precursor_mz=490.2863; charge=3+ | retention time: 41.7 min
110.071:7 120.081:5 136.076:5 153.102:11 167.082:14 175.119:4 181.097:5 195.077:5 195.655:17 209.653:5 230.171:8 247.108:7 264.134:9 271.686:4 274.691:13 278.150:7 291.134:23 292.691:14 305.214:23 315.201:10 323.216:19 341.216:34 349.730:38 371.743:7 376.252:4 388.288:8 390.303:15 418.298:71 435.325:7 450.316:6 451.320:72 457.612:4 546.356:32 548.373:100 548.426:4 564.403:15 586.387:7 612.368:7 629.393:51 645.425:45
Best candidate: (+304.21)-IQT(+79.97)PPPK(+304.21)
Probability: 99%
Elemental formula: C52[13C]14H112N11[15N]4O19P
Mass error: +1.6 ppm
Explained intensity: 60%
Cleavages seen: 6 of 6
Species: Homo sapiens
Order not shown by the fragments: none
Fragment ions: 548.37: y2 | 451.32: y1 | 418.30: b1 | 629.39: b3-H3PO4 | 645.43: y3 | 546.36: b2 | 305.21: whole tag | 323.22: y3++ | 390.30: a1 | 274.69: y2++ | 371.74: y4++

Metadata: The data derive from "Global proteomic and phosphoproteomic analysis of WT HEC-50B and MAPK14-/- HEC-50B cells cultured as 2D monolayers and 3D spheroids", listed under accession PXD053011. Taxonomy: Homo sapiens. Sample conditions: strain: HEC-50B; material: cells; time: 12 days culture; extract: phosphopeptides (Fe-NTA enrichment); mixed conditions: wild type and MAPK14 knockout, 2D monolayer and 3D spheroid; fraction: 1. The digestion used trypsin. Acquisition details: instrument Orbitrap Exploris 480, fragmentation HCD.